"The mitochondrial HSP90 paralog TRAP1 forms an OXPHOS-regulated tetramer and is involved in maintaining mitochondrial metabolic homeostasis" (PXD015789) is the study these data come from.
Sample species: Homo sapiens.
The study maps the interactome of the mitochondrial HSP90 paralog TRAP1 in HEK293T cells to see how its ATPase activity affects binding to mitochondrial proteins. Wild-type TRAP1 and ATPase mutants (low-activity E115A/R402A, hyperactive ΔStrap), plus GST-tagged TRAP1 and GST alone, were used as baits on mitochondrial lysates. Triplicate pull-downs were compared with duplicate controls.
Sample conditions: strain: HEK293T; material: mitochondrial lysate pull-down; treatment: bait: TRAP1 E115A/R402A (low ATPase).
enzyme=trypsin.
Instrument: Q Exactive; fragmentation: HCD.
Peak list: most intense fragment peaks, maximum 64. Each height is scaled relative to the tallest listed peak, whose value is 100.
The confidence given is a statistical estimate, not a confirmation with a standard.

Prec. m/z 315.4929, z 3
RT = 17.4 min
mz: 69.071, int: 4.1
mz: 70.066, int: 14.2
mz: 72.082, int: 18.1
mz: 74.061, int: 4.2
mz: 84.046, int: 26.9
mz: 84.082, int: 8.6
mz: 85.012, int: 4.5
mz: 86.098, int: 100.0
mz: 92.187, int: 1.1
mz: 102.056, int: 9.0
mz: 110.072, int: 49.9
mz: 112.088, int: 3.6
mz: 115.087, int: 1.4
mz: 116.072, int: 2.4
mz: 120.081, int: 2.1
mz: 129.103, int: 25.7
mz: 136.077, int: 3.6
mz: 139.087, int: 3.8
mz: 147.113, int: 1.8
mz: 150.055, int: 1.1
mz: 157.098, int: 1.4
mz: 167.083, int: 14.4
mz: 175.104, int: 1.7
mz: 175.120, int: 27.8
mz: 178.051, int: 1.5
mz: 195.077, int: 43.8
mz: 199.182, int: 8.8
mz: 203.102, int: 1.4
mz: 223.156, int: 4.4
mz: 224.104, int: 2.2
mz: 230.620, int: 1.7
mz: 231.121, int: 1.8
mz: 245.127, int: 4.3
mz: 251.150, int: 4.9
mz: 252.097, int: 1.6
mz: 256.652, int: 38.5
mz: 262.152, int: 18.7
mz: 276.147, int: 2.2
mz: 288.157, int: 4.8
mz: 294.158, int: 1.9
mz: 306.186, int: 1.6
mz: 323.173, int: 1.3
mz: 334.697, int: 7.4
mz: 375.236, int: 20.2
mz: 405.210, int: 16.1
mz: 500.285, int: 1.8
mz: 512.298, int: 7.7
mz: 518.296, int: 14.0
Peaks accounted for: 175.120 is y1, 262.152 is y2, 375.236 is y3, 512.298 is y4, 256.652 is y4++, 306.186 is y5++, 334.697 is y6++, 245.127 is y2-NH3, 102.056 is a1, 129.103 is int. GV-CO, 157.098 is int. GV, 223.156 is int. HI-CO, 251.150 is int. HI, 294.158 is int. GVH, 72.082 is immonium V, 84.046 is immonium E-H2O, 86.098 is immonium L/I, 110.072 is immonium H, 112.088 is immonium R-NH3
Best candidate: EM[+15.9949]GVHISR
ID confidence: 99%
Monoisotopic mass: 943.4546 Da
Error: +2.5 ppm
Share of listed intensity explained: 68%
Precursor neutral mass: 943.457 Da
Order not shown by the fragments: E1-M2